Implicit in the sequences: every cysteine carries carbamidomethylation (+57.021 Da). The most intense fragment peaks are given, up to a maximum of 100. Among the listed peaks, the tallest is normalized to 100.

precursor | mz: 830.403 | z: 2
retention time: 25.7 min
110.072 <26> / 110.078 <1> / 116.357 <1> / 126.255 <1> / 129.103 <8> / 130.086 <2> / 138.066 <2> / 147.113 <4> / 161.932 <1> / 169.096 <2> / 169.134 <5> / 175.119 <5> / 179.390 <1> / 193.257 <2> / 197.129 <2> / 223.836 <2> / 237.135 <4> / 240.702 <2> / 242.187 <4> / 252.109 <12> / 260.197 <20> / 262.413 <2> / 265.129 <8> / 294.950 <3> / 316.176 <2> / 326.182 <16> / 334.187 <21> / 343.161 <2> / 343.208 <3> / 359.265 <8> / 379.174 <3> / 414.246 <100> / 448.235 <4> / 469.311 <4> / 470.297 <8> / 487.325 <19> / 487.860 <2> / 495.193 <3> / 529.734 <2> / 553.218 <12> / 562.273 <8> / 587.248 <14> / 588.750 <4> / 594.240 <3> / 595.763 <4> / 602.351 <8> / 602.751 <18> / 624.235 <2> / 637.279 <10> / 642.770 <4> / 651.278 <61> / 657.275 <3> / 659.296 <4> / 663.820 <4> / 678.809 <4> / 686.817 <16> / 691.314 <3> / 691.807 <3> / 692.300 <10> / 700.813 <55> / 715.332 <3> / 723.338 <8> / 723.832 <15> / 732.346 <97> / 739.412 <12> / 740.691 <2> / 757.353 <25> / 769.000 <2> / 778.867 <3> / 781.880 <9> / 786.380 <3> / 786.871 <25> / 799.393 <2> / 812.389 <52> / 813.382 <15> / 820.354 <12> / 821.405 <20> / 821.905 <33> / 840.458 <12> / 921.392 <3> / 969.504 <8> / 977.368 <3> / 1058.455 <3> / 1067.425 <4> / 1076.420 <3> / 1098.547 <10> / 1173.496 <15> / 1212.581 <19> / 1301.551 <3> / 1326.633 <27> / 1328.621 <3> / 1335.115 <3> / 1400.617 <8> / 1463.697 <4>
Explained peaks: 110.072 = immonium H, 129.103 = y1-H2O, 130.086 = y1-NH3, 147.113 = y1, 169.134 = a2, 197.129 = b2, 237.135 = VH internal, 242.187 = y2-H2O, 252.109 = HN internal, 260.197 = y2, 316.176 = b3-H2O, 334.187 = b3, 343.161 = DQV internal, 359.265 = y3, 448.235 = b4, 469.311 = y4-H2O, 470.297 = y4-NH3, 487.325 = y4, 495.193 = HNNE internal, 529.734 = b9(2+), 562.273 = b5, 587.248 = b10(2+), 602.351 = y5, 642.770 = b11-NH3(2+), 651.278 = b11(2+), 663.820 = y11(2+), 691.314 = b6, 691.807 = b12-H2O(2+), 692.300 = b12-NH3(2+), 700.813 = b12(2+), 723.338 = y12-H2O(2+), 723.832 = y12-NH3(2+), 732.346 = y12(2+), 739.412 = y6, 757.353 = b13(2+), 781.880 = y13(2+), 820.354 = b7, 821.405 = precursor-H2O(2+), 821.905 = precursor-NH3(2+), 840.458 = y7, 969.504 = y8, 1058.455 = b9, 1098.547 = y9, 1173.496 = b10, 1212.581 = y10, 1301.551 = b11, 1326.633 = y11, 1400.617 = b12, 1463.697 = y12
ID: PVHNNEETHDQVLK (0.90)
Modifications: none; Chemical formula: C70H110N22O25; Intensity explained: 65%; Protein's organism: Homo sapiens

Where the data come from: The sample material stems from Homo sapiens. Fragmentation | HCD.